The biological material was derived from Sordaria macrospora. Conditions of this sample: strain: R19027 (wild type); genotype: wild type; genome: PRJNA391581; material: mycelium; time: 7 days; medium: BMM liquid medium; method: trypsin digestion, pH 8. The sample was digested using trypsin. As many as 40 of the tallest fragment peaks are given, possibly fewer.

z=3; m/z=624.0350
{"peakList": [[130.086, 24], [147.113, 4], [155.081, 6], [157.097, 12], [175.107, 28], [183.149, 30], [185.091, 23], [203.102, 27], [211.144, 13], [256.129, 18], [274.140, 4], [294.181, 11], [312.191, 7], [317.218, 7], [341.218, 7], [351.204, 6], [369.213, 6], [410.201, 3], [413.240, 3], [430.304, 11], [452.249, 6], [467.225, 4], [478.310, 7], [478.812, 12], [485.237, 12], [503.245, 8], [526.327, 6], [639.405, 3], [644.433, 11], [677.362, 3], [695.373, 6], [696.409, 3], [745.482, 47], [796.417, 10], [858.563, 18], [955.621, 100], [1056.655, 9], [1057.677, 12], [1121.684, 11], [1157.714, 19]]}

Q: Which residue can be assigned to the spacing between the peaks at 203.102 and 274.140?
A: The residue matching the gap of 71.038 is alanine (A), residue mass 71.037.

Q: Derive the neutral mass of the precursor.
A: Taking the proton mass 1.00728 off the m/z and then multiplying by 3 gives 1869.083 Da.

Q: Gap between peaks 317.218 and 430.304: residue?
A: They sit 113.086 apart, and that matches leucine or isoleucine (L/I) (residue mass 113.084).

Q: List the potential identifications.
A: TTAATGPITTPLTTLLGIK, 99%

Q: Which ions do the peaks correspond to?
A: y1-17 (130.086), y1 (147.113), int GP (155.081), a2 (175.107), int PI-28 (183.149), b2-18 (185.091), b2 (203.102), int PI (211.144), b3-18 (256.129), b3 (274.140), int PIT-18 (294.181), int PIT (312.191), y3 (317.218), int TGPI (369.213), int PITT (413.240), y4 (430.304), y9^2+ (478.310), b6-18 (485.237), b6 (503.245), int PLTTL (526.327), int PLTTLL (639.405), y6 (644.433), b8-18 (695.373), y7 (745.482), b9-18 (796.417), y8 (858.563), y9 (955.621), y10 (1056.655), y11 (1157.714)

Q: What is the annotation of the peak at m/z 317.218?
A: You are looking at y3 at m/z 317.218, which corresponds to the last 3 residues (GIK), charge 1+.